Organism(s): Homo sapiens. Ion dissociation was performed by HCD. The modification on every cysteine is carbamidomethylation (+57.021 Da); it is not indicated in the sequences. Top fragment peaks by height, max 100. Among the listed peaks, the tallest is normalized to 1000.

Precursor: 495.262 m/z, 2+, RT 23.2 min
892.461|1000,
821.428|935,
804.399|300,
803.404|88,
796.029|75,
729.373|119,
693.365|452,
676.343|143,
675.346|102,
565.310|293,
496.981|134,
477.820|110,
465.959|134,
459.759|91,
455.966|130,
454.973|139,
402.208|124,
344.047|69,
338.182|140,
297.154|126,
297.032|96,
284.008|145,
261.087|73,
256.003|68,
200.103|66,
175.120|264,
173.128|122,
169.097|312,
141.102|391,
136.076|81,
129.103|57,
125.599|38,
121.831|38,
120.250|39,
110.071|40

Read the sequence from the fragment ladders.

In neutral form, the 2+ precursor at m/z 495.262 has a mass of 988.509 Da.

From a start of water plus a proton (19.018), the y ions read from the C-terminal end:
y1 175.120: +156.102 = R
y2 338.182: +163.062 = Y
y4 565.310: +227.128 = maybe A + R, or L/I + N, or Q + V; order not shown
y5 693.365: +128.055 = Q
y6 821.428: +128.063 = Q
y7 892.461: +71.033 = A
Last y -> MH+ (whole peptide): 97.06 = P

With a proton (1.007) as the starting point, the b ladder from the N-terminus reads:
b2 169.097: +168.090 = maybe A + P; order not shown
b3 297.154: +128.057 = Q

Result: PAQQ[227.128]YR, incomplete where a mass is shown.

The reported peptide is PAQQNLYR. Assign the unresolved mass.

Gap 227.128 -> NL (227.127)
Its calculated mass is 988.509 Da, and the precursor gives 988.509.

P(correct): 99%
Annotation: 175.120 = y1 | 338.182 = y2 | 565.310 = y4 | 693.365 = y5 | 821.428 = y6 | 892.461 = y7 | 169.097 = b2 | 297.154 = b3 | 676.343 = y5-NH3 | 804.399 = y6-NH3 | 141.102 = a2 | 200.103 = internal AQ | 136.076 = Imm-Y